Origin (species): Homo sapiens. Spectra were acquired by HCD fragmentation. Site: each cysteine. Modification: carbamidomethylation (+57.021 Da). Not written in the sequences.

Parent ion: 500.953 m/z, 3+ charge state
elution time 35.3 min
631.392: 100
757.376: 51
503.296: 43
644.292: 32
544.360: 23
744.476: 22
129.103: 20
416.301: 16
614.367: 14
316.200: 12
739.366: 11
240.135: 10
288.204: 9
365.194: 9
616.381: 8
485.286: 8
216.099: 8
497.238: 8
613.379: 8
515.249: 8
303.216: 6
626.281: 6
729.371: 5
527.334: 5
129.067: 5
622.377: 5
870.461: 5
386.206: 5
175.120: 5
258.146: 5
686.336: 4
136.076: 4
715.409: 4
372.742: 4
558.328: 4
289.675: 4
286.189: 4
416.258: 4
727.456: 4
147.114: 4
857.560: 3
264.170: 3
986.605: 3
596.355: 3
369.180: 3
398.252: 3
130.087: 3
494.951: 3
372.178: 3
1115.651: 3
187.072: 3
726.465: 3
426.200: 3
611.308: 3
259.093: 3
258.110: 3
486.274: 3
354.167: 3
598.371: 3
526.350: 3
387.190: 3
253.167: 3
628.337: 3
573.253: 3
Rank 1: AGEKEELLSQIRK 99%
Calculated mass: 1499.8308 Da
Backbone bonds with an ion: 12 of 12
Neutral mass: 1499.837 Da
Annotated peaks:
631.392: 100 [y5]
757.376: 51 [b7]
503.296: 43 [?]
644.292: 32 [b6]
544.360: 23 [y4]
744.476: 22 [y6]
129.103: 20 [y1-H2O]
416.301: 16 [y3]
614.367: 14 [y5-NH3]
316.200: 12 [y5^2]
739.366: 11 [b7-H2O]
240.135: 10 [EK-H2O internal]
288.204: 9 [?]
365.194: 9 [?]
616.381: 8 [?]
485.286: 8 [SQIR internal]
216.099: 8 [SQ internal]
497.238: 8 [b5-H2O]
613.379: 8 [y5-H2O]
515.249: 8 [b5]
303.216: 6 [y2]
626.281: 6 [b6-H2O]
729.371: 5 [?]
527.334: 5 [y4-NH3]
129.067: 5 [b2]
622.377: 5 [y10^2]
870.461: 5 [b8]
386.206: 5 [b4]
175.120: 5 [?]
258.146: 5 [EK internal]
686.336: 4 [?]
136.076: 4 [?]
715.409: 4 [y12^2]
372.742: 4 [y6^2]
558.328: 4 [y9^2]
289.675: 4 [?]
286.189: 4 [y2-NH3]
416.258: 4 [?]
727.456: 4 [y6-NH3]
147.114: 4 [y1]
857.560: 3 [y7]
264.170: 3 [y4-NH3^2]
986.605: 3 [y8]
596.355: 3 [?]
369.180: 3 [b4-NH3]
398.252: 3 [QIR internal]
130.087: 3 [y1-NH3]
494.951: 3 [precursor-H2O^3]
372.178: 3 [EEL internal]
1115.651: 3 [y9]
187.072: 3 [GE internal]
726.465: 3 [y6-H2O]
426.200: 3 [?]
611.308: 3 [?]
259.093: 3 [EE internal]
258.110: 3 [b3]
486.274: 3 [?]
354.167: 3 [EEL-H2O internal]
598.371: 3 [?]
526.350: 3 [y4-H2O]
387.190: 3 [EKE internal]
253.167: 3 [?]
628.337: 3 [?]
573.253: 3 [?]